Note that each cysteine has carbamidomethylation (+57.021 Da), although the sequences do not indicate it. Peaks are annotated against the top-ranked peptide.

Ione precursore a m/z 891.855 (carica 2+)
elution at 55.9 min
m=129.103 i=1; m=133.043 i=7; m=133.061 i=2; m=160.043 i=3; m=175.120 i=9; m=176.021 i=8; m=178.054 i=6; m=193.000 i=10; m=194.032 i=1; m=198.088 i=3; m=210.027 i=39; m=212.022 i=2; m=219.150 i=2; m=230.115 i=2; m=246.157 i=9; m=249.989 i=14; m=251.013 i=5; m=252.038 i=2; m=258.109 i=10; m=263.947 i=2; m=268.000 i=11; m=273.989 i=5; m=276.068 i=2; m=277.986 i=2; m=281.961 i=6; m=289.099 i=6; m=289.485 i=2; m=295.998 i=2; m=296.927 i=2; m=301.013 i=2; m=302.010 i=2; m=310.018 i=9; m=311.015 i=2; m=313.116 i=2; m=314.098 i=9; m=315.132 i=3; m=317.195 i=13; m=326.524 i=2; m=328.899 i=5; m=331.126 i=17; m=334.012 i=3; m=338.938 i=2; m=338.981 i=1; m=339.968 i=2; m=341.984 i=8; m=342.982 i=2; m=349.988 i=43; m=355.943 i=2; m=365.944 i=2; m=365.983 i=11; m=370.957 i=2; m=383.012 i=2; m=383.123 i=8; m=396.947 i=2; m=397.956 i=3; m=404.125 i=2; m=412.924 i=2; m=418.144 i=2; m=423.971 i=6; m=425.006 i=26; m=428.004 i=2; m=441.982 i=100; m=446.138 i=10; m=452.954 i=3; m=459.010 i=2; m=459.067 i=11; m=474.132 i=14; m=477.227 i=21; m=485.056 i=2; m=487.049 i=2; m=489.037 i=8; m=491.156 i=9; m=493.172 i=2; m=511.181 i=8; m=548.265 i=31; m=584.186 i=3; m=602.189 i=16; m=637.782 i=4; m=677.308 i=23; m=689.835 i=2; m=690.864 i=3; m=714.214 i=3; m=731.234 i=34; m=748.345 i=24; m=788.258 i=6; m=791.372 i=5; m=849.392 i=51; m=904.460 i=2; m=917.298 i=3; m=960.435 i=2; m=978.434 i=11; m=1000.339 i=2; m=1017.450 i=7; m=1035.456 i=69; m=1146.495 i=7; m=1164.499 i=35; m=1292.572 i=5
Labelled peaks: 175.120 [y1 +R] | 246.157 [y2 +A] | 317.195 [y3 +A] | 477.227 [y4 +C] | 548.265 [y5 +A] | 677.308 [y6 +E] | 748.345 [y7 +A] | 849.392 [y8 +T] | 978.434 [y9 +E] | 1035.456 [y10 +G] | 1164.499 [y11 +E] | 1292.572 [y12 +Q] | 331.126 [b3 +QSD] | 491.156 [b4 +C] | 960.435 [y9-H2O] | 1017.450 [y10-H2O] | 1146.495 [y11-H2O] | 637.782 [y12-H2O²⁺] | 198.088 [b2-H2O] | 313.116 [b3-H2O] | 314.098 [b3-NH3] | 474.132 [b4-NH3] | 602.189 [b5-NH3] | 731.234 [b6-NH3] | 788.258 [b7-NH3] | 917.298 [b8-NH3] | 230.115 [QE-CO internal] | 258.109 [QE internal] | 276.068 [DC internal] | 289.099 [CQ internal] | 315.132 [QEG internal] | 404.125 [DCQ internal] | 418.144 [CQE internal] | 133.043 [immonium C(cam)]
Candidate peptides:
1. QSDCQEGETAEACAAR (99%)
Modified residues: only the fixed ones | Elemental formula: C66H107N23O31S2 | Calculated monoisotopic mass: 1781.6945 Da | Neutral mass: 1781.695 Da | Cleavage: one end was not made by the enzyme | Order not shown by the fragments: Q1-D3

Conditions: Proteins were cut into peptides with trypsin. Note that the instrument was Q Exactive.